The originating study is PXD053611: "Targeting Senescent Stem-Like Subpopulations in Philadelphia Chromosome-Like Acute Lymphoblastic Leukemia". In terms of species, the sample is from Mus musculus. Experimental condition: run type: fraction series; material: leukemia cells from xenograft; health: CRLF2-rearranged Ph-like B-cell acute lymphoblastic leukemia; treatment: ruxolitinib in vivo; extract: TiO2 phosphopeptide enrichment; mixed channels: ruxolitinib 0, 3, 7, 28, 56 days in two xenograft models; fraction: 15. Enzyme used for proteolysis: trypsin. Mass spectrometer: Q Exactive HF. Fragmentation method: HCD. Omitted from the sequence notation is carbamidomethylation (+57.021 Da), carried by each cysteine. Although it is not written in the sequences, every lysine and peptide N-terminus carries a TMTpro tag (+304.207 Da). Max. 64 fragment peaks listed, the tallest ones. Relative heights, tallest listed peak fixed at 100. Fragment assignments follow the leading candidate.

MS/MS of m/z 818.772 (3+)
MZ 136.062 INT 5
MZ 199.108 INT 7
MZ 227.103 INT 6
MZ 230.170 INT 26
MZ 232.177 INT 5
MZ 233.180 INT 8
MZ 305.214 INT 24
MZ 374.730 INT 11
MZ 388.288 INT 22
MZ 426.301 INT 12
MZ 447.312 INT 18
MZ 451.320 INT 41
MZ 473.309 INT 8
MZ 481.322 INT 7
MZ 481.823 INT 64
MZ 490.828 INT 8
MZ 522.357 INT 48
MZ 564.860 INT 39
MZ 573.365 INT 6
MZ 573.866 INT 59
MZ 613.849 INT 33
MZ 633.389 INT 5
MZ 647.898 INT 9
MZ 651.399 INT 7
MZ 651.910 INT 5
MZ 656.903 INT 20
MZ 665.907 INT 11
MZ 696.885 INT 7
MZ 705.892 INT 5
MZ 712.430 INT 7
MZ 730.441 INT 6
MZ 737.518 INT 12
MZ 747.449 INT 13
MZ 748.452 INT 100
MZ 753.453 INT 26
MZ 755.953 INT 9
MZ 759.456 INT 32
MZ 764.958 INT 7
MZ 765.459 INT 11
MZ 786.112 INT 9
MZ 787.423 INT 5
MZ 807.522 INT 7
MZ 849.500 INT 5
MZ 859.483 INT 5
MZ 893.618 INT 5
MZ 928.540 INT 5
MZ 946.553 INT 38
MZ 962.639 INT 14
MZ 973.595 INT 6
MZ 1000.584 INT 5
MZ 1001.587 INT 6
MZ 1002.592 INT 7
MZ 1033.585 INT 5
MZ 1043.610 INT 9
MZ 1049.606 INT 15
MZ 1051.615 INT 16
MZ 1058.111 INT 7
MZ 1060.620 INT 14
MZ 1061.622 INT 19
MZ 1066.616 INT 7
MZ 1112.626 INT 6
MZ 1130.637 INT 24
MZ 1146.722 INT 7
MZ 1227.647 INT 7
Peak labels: 199.108: internal PT, 227.103: internal PE, 305.214: whole tag, 374.730: y4 2+, 447.312: b2 2+, 451.320: y1, 481.823: b3-H3PO4 2+, 522.357: y2, 613.849: b5-H3PO4 2+, 633.389: y3-H2O, 651.399: y3, 705.892: b7-H3PO4 2+, 730.441: y4-H2O, 737.518: b1, 748.452: y4, 786.112: prec-H3PO4 3+, 849.500: y5, 893.618: b2, 928.540: y6-H2O, 946.553: y6, 962.639: b3-H3PO4, 1033.585: y7, 1060.620: b3, 1112.626: y8-H2O, 1130.637: y8, 1227.647: prec 2+
Sequences that fit:
1) KRS[+79.9663]PS[+79.9663]PSPTPEAK: 0.95
Formula: C83[13C]21H177N21[15N]6O35P2
Calculated monoisotopic mass: 2453.2902 Da
Protein: SWI/SNF complex subunit SMARCC2 (Smarcc2, Q6PDG5)
Residues: 300-312
Species: Mus musculus